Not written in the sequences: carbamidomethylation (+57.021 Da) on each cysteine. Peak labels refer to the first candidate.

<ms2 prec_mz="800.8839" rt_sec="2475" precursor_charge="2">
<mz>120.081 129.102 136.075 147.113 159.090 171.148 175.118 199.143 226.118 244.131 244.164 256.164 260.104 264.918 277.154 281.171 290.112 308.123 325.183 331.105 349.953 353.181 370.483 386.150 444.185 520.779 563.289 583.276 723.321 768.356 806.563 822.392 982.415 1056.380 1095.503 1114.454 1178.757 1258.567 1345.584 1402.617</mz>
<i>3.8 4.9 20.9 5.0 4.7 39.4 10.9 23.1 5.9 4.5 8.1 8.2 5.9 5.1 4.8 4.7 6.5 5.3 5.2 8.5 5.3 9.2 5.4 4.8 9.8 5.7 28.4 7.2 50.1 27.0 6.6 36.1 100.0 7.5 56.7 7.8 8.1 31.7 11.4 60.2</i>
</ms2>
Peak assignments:
* 175.118 = y1+ +R
* 563.289 = y5+
* 723.321 = y6+ +C
* 822.392 = y7+ +V
* 982.415 = y8+ +C
* 1095.503 = y9+ +L
* 1258.567 = y10+ +Y
* 1345.584 = y11+ +S
* 1402.617 = y12+ +G
* 199.143 = b2+ +VV
* 256.164 = b3+ +G
* 325.183 = b4-H2O+
* 171.148 = a2+
* 226.118 = int PAG
* 260.104 = int CV
* 277.154 = int YL
* 290.112 = int GSY-H2O
* 308.123 = int GSY
* 386.150 = int CPAG
* 136.075 = Y immonium
Hits: {"VVGSYLCVCPAGYR": "confident, 99%"}
Share of listed intensity explained: 78%
Bonds covered: 9 of 13
Residues the ladder does not order: P10-Y13

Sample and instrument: The sample originates from Homo sapiens. The sample: material: urine; method: MStern blot, Q Exactive, 75 min gradient, DDA. Ion dissociation was performed by HCD.